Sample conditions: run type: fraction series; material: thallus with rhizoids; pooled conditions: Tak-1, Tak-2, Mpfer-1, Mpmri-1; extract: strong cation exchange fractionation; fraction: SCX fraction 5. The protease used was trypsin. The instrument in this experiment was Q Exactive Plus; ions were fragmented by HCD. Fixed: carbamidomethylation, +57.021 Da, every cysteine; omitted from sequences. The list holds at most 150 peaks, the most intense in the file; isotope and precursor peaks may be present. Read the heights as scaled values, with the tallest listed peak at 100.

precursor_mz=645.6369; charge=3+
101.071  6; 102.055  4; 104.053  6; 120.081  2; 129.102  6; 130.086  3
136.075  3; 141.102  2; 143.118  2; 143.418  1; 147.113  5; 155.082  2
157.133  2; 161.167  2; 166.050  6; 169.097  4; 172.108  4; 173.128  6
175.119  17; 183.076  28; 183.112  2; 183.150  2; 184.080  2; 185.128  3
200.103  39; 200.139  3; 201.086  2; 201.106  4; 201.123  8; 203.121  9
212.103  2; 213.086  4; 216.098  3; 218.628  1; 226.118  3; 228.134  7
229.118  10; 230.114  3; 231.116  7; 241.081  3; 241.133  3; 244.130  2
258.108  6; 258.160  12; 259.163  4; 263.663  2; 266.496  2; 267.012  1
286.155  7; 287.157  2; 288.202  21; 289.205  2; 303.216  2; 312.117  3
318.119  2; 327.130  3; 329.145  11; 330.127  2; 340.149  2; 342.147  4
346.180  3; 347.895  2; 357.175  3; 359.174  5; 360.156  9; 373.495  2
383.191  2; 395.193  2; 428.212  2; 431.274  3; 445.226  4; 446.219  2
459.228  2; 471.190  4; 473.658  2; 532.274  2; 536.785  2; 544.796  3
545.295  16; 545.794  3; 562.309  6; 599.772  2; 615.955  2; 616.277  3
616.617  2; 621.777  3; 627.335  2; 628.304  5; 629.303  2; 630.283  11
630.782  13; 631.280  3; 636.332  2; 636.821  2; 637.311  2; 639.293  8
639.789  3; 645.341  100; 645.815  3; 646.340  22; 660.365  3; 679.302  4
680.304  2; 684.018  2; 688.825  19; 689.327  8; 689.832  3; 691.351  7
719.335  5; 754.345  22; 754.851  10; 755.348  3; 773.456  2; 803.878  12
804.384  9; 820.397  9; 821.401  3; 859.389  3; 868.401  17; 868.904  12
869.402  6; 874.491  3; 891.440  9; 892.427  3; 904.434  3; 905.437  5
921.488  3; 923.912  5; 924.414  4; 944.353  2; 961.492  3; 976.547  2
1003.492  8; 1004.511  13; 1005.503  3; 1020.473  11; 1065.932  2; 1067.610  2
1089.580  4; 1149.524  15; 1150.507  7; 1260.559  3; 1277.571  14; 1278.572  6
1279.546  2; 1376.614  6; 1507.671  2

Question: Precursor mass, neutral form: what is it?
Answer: It comes to 1933.889 Da, via (m/z − 1.00728) × 3.

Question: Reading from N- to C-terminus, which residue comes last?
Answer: The residue is arginine (R).

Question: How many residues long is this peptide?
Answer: The peptide is 16 residues long.

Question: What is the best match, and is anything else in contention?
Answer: AQEVMVQEEAEEMQKR
Estimated confidence: 0.99

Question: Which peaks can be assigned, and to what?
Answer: [(101.071, "Q immonium"), (102.055, "E immonium"), (104.053, "M immonium"), (172.108, "a2"), (175.119, "y1"), (183.076, "b2-NH3"), (184.080, "b2-NH3 iso1"), (200.103, "b2"), (200.139, "int VQ-CO"), (201.086, "int EA"), (201.106, "b2 iso1"), (201.123, "int EV-CO"), (203.121, "int VM-CO"), (228.134, "int VQ"), (229.118, "int EV"), (230.114, "int QE-CO"), (231.116, "int VM"), (258.108, "int QE"), (303.216, "y2"), (312.117, "b3-NH3"), (329.145, "b3"), (330.127, "int EEA"), (342.147, "int EVM-H2O"), (346.180, "y5++"), (357.175, "int QEV"), (359.174, "int MVQ"), (360.156, "int EVM"), (428.212, "b4"), (431.274, "y3"), (446.219, "y7++"), (459.228, "int EVMV"), (562.309, "y4"), (630.283, "y10-H2O++"), (630.782, "y10-NH3++"), (631.280, "y10-NH3++ iso1"), (639.293, "y10++"), (688.825, "y11++"), (689.327, "y11++ iso1"), (689.832, "y11++ iso2"), (691.351, "y5"), (754.345, "y12++"), (754.851, "y12++ iso1"), (755.348, "y12++ iso2"), (803.878, "y13++"), (804.384, "y13++ iso1"), (820.397, "y6"), (821.401, "y6 iso1"), (859.389, "y14-H2O++"), (868.401, "y14++"), (868.904, "y14++ iso1"), (869.402, "y14++ iso2"), (891.440, "y7"), (923.912, "y15-NH3++"), (924.414, "y15-NH3++ iso1"), (1020.473, "y8"), (1149.524, "y9"), (1260.559, "y10-NH3"), (1277.571, "y10"), (1278.572, "y10 iso1"), (1507.671, "y12")]